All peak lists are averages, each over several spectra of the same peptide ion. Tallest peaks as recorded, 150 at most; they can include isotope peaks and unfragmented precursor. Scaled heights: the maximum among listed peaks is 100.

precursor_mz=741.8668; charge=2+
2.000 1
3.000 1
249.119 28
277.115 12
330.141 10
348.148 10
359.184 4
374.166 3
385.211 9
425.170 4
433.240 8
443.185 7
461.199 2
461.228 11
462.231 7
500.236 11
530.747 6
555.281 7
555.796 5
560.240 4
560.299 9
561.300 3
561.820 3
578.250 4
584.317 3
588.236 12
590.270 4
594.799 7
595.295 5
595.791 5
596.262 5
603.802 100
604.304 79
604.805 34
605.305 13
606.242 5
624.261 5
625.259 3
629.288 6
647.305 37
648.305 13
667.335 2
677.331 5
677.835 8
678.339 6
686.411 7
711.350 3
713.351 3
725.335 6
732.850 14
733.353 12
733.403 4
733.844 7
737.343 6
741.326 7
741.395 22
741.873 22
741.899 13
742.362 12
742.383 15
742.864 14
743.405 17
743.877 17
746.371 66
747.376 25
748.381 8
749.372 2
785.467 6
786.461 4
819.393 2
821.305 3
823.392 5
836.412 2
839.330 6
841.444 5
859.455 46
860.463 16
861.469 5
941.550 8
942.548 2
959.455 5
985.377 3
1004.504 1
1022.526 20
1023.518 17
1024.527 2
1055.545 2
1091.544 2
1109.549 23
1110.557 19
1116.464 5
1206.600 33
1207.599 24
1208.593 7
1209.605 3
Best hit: EFPSYIVFDHTK
Conf.: 0.99
Elemental formula: C71H99N15O20
Share of listed intensity explained: 74%
Backbone bonds with an ion: 9 of 11
Order taken from the database: H10-K12
Assignments: 603.802: y10++; 604.304: y10++ isotope; 746.371: y6; 859.455: y7; 647.305: y5; 604.805: y10++ 2nd isotope; 1206.600: y10; 249.119: a2; 747.376: y6 isotope; 1207.599: y10 isotope; 1109.549: y9; 1022.526: y8; 1110.557: y9 isotope; 1023.518: y8 isotope; 860.463: y7 isotope; 732.850: precursor-H2O++; 605.305: y10++ 3rd isotope; 648.305: y5 isotope; 733.353: precursor-H2O++ isotope; 277.115: b2; 500.236: y4; 461.228: int PSYI; 330.141: int PSY-H2O; 348.148: int PSY; 560.299: int PSYIV; 385.211: y3; 748.381: y6 2nd isotope; 1208.593: y10 2nd isotope; 733.844: precursor-H2O++ 2nd isotope; 555.281: y9++; 462.231: int PSYI isotope; 443.185: b4-H2O; 594.799: y10-H2O++; 737.343: b6; 629.288: y5-H2O; 624.261: b5; 595.295: y10-H2O++ isotope; 595.791: y10-H2O++ 2nd isotope; 606.242: b5-H2O; 861.469: y7 2nd isotope; 596.262: a5; 841.444: y7-H2O; 677.331: y11++; 374.166: b3; 561.300: int PSYIV isotope; 625.259: b5 isotope; 1209.605: y10 3rd isotope; 461.199: b4; 836.412: b7; 1091.544: y9-H2O; 1024.527: y8 2nd isotope; 749.372: y6 3rd isotope; 1004.504: y8-H2O

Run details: Sample from Zea mays. Dissociation method: CID.